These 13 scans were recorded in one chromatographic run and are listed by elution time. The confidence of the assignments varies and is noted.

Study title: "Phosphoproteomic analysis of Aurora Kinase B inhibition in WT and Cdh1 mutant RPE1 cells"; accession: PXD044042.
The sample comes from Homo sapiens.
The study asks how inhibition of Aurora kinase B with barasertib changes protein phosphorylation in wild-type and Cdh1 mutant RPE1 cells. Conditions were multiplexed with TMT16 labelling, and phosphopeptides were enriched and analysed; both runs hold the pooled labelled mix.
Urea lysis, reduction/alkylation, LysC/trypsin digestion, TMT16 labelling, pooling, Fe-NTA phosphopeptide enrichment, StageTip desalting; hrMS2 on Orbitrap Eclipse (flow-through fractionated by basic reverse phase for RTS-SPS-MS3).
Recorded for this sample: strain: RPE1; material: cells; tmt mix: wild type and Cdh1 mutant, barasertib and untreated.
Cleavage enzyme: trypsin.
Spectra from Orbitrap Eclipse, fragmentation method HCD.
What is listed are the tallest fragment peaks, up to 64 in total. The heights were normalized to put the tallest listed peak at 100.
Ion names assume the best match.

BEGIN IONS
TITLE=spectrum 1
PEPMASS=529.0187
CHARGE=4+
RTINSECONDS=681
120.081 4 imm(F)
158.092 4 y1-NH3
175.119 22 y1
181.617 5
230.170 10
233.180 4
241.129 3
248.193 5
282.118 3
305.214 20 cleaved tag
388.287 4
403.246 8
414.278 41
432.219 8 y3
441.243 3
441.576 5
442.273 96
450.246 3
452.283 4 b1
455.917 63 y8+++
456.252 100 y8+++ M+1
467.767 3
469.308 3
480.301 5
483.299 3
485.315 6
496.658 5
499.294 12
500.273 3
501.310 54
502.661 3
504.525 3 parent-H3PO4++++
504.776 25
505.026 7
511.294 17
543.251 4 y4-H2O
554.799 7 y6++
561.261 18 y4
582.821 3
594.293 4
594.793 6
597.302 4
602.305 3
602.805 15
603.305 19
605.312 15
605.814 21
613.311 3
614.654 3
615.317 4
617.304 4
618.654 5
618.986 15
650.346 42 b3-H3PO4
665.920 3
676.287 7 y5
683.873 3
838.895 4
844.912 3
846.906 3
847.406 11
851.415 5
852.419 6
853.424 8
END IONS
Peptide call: (tmtpro)-FT(ph)DTRK(tmtpro)DEQER
Reliability: 0.95
Mods: a TMTpro tag on the N-terminus, phosphorylation on T2 and a TMTpro tag on K6 | Molecular formula: C74[13C]14H144N21[15N]4O32P | Calculated monoisotopic mass: 2112.0498 Da | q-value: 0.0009 | Protein's organism: Homo sapiens

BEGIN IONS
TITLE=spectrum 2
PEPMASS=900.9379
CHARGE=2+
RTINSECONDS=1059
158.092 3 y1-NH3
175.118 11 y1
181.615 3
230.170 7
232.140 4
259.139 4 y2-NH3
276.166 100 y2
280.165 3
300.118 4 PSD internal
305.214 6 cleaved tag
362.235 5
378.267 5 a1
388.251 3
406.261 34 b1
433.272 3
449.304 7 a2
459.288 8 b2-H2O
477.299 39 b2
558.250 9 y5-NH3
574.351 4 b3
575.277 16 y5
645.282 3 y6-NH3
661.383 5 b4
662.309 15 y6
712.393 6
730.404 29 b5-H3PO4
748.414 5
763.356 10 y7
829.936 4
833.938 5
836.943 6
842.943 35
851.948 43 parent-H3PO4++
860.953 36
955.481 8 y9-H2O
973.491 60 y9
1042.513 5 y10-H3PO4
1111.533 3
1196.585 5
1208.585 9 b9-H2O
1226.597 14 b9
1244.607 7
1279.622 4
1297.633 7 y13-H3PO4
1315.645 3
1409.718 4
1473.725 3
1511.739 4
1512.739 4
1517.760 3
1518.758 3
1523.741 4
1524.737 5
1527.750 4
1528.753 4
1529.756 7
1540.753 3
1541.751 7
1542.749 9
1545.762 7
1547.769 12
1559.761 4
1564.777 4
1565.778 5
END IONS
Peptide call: (tmtpro)-TAPSS(ph)PLTSPSDTR
Reliability: 0.99
Mods: a TMTpro tag on the N-terminus and phosphorylation on S5 | Molecular formula: C66[13C]7H123N18[15N]2O30P | Calculated monoisotopic mass: 1799.8627 Da | Protein's organism: Homo sapiens

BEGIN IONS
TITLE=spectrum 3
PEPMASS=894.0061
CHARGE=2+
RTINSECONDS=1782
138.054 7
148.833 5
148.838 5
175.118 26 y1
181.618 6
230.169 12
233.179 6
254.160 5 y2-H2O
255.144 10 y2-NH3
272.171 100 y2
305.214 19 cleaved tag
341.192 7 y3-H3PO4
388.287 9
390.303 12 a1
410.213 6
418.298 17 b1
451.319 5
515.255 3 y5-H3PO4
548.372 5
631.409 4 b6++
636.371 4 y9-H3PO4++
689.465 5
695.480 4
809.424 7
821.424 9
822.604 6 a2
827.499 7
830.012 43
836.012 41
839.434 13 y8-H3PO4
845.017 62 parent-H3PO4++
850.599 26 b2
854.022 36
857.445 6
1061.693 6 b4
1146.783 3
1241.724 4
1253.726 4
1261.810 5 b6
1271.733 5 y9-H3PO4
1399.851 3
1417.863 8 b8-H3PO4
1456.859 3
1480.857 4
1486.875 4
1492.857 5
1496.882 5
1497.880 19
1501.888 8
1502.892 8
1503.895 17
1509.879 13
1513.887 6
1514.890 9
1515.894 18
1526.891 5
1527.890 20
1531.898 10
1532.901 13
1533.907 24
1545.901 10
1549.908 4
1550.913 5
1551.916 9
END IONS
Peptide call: (tmtpro)-IK(tmtpro)PNLSSS(ph)PR
Reliability: 0.98
Mods: a TMTpro tag on the N-terminus, a TMTpro tag on K2 and phosphorylation on S8 | Molecular formula: C63[13C]14H134N17[15N]4O24P | Calculated monoisotopic mass: 1785.9999 Da | Protein's organism: Homo sapiens

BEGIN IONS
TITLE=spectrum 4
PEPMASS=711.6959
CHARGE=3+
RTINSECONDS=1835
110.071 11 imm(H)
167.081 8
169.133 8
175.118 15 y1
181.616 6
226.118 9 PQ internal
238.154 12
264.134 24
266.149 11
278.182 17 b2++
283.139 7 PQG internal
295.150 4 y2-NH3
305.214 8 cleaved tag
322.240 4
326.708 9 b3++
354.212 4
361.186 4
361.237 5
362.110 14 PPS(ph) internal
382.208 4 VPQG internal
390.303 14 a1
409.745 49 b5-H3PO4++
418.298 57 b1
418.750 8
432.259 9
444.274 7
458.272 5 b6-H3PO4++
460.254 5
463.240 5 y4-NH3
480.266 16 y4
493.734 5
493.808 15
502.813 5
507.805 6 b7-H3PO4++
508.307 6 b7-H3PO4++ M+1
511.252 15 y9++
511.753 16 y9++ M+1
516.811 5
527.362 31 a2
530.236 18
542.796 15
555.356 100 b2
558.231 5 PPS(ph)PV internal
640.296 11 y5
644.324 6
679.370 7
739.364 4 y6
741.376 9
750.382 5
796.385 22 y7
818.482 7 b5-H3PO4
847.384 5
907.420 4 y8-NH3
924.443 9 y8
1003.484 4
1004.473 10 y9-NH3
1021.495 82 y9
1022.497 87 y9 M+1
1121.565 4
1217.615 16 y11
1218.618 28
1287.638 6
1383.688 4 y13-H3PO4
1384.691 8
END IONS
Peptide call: (tmtpro)-LHPPS(ph)PVPQGVC(cam)PAHR
Reliability: 0.99
Mods: a TMTpro tag on the N-terminus, phosphorylation on S5 and carbamidomethylation on C12 | Molecular formula: C85[13C]7H147N26[15N]2O26PS | Calculated monoisotopic mass: 2132.0675 Da | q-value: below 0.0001 | Protein's organism: Homo sapiens

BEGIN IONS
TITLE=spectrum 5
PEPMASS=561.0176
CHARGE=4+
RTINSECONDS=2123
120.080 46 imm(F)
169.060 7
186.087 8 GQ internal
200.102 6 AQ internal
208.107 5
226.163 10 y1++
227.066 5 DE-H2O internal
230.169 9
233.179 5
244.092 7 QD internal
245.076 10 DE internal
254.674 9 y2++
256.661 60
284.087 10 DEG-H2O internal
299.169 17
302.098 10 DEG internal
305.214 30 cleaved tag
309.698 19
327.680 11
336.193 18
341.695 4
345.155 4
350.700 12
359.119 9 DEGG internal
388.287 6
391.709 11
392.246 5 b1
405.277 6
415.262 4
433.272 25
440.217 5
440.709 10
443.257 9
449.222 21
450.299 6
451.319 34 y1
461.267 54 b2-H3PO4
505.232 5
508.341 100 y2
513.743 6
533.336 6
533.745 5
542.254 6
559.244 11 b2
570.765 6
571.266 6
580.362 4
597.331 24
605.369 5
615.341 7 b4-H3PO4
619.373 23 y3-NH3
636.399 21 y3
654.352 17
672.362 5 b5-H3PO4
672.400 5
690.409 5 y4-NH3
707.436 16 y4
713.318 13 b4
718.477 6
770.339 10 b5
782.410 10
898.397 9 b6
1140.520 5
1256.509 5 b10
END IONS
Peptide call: (tmtpro)-SS(ph)PGGQDEGGFMAQGK(tmtpro)
Reliability: 0.98
Mods: a TMTpro tag on the N-terminus, phosphorylation on S2 and a TMTpro tag on K16 | Molecular formula: C79[13C]14H148N21[15N]4O34PS | Calculated monoisotopic mass: 2240.0430 Da | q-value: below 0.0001 | Protein's organism: Homo sapiens

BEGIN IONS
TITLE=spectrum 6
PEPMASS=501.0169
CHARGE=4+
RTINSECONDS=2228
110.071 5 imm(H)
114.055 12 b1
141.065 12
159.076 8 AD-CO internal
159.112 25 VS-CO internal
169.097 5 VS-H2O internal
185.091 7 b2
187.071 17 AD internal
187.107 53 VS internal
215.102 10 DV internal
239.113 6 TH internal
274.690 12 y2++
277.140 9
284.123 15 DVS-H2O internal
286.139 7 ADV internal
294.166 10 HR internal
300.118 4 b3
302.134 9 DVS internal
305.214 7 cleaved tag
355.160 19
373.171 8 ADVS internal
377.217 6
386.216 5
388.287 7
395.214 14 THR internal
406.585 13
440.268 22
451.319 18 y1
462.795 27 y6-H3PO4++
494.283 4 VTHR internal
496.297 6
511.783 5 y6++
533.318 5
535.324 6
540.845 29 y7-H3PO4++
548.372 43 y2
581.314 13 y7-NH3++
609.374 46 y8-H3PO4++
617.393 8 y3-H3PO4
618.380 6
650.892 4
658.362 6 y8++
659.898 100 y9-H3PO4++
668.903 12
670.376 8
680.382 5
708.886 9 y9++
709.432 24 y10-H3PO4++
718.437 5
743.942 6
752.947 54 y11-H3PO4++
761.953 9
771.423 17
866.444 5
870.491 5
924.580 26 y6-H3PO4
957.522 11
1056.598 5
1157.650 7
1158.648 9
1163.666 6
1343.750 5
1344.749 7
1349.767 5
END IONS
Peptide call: (ac)-AADVSVTHRPPLS(ph)PK(tmtpro)
Reliability: 0.99
Mods: acetylation on the N-terminus, phosphorylation on S13 and a TMTpro tag on K15 | Molecular formula: C79[13C]7H143N22[15N]2O28P | Calculated monoisotopic mass: 2000.0417 Da | Protein's organism: Homo sapiens

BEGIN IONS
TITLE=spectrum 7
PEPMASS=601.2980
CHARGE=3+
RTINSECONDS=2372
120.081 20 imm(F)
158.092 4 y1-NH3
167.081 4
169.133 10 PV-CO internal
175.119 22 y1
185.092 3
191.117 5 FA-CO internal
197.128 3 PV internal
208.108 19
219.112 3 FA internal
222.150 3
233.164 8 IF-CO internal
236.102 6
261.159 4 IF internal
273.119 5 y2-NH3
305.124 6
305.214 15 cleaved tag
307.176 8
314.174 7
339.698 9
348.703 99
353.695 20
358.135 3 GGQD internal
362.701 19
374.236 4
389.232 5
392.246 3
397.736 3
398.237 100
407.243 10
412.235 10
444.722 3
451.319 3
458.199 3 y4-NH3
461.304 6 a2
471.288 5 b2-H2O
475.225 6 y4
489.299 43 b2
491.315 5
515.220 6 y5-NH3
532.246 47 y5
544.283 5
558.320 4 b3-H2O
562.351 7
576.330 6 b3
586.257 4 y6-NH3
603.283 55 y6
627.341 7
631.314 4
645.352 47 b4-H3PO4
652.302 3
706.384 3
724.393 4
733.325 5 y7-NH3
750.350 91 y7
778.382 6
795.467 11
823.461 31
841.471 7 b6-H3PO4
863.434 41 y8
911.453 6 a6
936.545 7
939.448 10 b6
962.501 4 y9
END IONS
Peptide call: (tmtpro)-PSSS(ph)PVIFAGGQDR
Reliability: 0.90
Mods: a TMTpro tag on the N-terminus and phosphorylation on S4 | Molecular formula: C69[13C]7H122N19[15N]2O27P | Calculated monoisotopic mass: 1800.8732 Da

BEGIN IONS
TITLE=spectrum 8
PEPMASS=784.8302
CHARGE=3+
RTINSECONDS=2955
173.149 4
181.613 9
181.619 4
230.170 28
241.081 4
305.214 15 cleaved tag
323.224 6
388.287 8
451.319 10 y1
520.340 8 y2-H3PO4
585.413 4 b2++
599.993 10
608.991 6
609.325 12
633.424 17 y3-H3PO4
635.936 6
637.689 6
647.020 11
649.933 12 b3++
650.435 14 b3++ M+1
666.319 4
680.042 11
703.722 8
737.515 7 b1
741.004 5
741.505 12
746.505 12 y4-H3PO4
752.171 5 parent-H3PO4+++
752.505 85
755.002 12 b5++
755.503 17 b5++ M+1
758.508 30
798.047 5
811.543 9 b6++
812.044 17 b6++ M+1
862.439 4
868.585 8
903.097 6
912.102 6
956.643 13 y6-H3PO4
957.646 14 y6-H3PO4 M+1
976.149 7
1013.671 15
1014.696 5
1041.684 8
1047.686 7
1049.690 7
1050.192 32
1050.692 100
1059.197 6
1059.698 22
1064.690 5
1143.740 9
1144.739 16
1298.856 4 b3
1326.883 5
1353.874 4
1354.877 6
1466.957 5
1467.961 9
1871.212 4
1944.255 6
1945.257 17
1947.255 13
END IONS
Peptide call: (tmtpro)-K(tmtpro)K(tmtpro)EPLIIS(ph)K(tmtpro)
Reliability: 0.60
Other possibilities: (tmtpro)-K(tmtpro)K(tmtpro)EPLILS(ph)K(tmtpro) (confidence 0.30)

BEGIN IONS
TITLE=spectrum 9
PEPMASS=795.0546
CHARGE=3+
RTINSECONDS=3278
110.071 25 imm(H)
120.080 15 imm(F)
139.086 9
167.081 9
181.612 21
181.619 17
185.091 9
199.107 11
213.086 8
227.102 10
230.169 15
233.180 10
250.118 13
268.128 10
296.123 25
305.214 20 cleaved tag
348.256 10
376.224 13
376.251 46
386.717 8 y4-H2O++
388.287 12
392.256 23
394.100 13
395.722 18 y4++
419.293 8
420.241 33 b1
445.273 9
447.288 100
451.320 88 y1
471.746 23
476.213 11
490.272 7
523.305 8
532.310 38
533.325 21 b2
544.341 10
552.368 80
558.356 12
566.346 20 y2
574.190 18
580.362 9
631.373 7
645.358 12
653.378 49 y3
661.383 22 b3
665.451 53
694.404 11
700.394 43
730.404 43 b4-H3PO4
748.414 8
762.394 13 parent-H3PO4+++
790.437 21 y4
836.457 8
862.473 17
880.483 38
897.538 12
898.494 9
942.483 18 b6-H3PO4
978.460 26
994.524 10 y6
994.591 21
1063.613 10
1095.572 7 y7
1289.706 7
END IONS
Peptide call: (tmtpro)-DLQS(ph)PDFTTGFHSDK(tmtpro)
Reliability: 0.98
Mods: a TMTpro tag on the N-terminus, phosphorylation on S4 and a TMTpro tag on K15 | Molecular formula: C90[13C]14H158N21[15N]4O36P | Calculated monoisotopic mass: 2382.1390 Da | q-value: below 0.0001 | Protein's organism: Homo sapiens

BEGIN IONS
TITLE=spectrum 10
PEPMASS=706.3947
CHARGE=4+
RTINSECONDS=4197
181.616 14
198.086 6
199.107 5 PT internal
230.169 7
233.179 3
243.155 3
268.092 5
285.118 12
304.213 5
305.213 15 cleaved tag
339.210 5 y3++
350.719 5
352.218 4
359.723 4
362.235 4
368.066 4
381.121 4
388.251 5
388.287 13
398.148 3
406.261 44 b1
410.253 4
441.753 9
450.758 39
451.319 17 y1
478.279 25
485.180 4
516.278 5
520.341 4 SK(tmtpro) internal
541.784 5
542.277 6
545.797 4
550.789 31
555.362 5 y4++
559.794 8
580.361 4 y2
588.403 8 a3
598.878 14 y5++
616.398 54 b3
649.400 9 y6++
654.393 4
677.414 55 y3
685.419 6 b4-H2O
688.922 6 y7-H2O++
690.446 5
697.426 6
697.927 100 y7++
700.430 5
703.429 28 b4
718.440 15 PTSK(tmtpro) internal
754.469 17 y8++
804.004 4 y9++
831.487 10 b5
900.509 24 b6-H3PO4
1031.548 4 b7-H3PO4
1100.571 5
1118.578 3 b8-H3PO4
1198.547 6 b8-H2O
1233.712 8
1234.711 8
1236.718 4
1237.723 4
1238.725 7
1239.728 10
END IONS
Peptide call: (tmtpro)-TPLSQS(ph)MSVLPTSK(tmtpro)PEK(tmtpro)
Reliability: 0.99
Mods: a TMTpro tag on the N-terminus, phosphorylation on S6, a TMTpro tag on K14 and a TMTpro tag on K17 | Molecular formula: C103[13C]21H212N23[15N]6O39PS | Calculated monoisotopic mass: 2821.5482 Da | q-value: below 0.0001 | Protein's organism: Homo sapiens

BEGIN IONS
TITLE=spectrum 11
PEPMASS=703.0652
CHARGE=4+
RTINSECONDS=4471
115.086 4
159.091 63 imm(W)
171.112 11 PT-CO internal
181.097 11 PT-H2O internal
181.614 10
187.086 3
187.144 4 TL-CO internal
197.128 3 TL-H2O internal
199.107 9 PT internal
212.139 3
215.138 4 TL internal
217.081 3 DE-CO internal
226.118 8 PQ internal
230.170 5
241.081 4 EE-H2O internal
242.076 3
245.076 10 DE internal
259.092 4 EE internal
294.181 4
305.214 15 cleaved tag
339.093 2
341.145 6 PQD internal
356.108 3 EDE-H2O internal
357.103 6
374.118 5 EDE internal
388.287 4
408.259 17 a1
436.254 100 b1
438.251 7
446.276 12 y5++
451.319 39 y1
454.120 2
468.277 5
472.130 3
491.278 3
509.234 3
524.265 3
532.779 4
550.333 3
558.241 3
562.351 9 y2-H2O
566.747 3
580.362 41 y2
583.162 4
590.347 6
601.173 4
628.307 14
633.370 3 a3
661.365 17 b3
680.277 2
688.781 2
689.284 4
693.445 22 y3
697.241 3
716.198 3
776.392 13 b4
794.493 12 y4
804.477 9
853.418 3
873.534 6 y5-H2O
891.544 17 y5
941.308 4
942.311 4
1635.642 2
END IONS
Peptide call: (tmtpro)-MPQDGS(ph)DDEDEEWPTLEK(tmtpro)
Reliability: 0.90
Mods: a TMTpro tag on the N-terminus, phosphorylation on S6 and a TMTpro tag on K18 | Molecular formula: C104[13C]14H180N23[15N]4O47PS | Calculated monoisotopic mass: 2808.2334 Da | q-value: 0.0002 | Protein's organism: Homo sapiens

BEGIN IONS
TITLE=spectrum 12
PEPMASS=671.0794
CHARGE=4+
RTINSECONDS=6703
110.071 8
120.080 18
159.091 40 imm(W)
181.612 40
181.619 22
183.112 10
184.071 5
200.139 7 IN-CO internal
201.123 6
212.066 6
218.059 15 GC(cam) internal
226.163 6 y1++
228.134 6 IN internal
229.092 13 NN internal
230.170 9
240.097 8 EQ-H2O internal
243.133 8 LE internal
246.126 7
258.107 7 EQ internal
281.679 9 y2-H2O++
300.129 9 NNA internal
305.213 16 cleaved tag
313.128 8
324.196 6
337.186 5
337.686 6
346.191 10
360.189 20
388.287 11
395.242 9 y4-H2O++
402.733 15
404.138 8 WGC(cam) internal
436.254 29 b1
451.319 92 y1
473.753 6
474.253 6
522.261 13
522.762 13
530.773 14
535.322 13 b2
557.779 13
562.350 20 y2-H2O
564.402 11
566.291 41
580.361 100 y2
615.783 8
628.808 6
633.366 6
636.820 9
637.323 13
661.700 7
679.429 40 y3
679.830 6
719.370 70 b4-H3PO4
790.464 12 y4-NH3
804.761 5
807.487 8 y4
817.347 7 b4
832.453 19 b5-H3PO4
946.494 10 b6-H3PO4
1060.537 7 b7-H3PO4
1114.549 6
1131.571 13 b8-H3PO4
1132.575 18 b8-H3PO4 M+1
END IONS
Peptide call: (tmtpro)-MVS(ph)DINNAWGC(cam)LEQVEK(tmtpro)
Reliability: 0.99
Mods: a TMTpro tag on the N-terminus, phosphorylation on S3, carbamidomethylation on C11 and a TMTpro tag on K17 | Molecular formula: C100[13C]14H184N25[15N]4O38PS2 | Calculated monoisotopic mass: 2680.2887 Da | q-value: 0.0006 | Protein's organism: Homo sapiens

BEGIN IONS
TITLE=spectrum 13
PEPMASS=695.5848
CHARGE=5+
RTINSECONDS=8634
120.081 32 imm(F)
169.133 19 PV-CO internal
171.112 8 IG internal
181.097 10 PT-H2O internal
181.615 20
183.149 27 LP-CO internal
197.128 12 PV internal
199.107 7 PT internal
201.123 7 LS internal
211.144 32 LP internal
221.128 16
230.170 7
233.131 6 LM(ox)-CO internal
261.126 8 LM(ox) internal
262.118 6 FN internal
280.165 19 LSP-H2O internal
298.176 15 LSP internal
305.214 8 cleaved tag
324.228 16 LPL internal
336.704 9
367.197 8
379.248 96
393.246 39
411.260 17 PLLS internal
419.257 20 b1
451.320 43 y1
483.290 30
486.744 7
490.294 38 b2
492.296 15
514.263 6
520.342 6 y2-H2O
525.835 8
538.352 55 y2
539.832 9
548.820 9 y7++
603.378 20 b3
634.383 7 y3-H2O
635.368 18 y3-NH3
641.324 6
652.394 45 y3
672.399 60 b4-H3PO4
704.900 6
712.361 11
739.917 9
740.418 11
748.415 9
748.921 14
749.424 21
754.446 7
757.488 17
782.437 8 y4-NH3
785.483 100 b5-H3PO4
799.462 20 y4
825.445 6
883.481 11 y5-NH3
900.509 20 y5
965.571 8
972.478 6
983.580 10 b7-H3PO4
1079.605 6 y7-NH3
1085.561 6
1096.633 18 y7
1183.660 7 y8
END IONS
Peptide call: (tmtpro)-NAIS(ph)LPTIGGSQALM(ox)LPLLSPVTFNSK(tmtpro)
Reliability: 0.99
Mods: a TMTpro tag on the N-terminus, phosphorylation on S4, oxidation on M15 and a TMTpro tag on K27 | Molecular formula: C141[13C]14H260N33[15N]4O47PS | Calculated monoisotopic mass: 3472.8902 Da | Protein's organism: Homo sapiens